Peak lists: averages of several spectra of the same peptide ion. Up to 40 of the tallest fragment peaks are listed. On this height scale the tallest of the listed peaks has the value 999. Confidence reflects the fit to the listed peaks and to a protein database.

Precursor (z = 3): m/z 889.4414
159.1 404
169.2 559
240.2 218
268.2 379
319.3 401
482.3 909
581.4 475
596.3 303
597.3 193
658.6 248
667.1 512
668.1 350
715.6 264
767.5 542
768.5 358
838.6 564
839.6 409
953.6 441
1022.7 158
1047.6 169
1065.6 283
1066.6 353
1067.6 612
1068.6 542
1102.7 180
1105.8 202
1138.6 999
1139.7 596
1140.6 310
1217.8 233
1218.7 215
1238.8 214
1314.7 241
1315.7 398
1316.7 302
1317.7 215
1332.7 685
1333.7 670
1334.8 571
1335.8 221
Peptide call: GPLENLLDHLDDPVANN[Deamidated]AWVYATK (90%) or GPLENLLDHLDDPVAN[Deamidated]NAWVYATK (10%)
Modified residues: deamidation on N17
Formula: C120H180N30O39
Theoretical neutral mass: 2665.3024 Da
Matched intensity: 60%
Order taken from the database: G1-L3, E4-L10, A22-K24
Annotation (best match):
- 319.3: y3 +ATK
- 482.3: y4 +Y
- 581.4: y5 +V
- 767.5: y6 +W
- 838.6: y7 +A
- 953.6: y8 +N[Deamidated]
- 1067.6: y9 +N
- 1138.6: y10 +A
- 268.2: b3 +GPL
- 1102.7: b10
- 1217.8: b11 +D
- 1332.7: b12 +D
- 667.1: b12++
- 715.6: b13++ +P
- 1314.7: b12-H2O
- 240.2: a3
- 159.1: imm(W)
- 1139.7: y10 M+1
- 1218.7: b11 M+1
- 1333.7: b12 M+1

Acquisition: Species: Zea mays. The fragments were produced by HCD. Fragment m/z values are accurate only to about 0.5.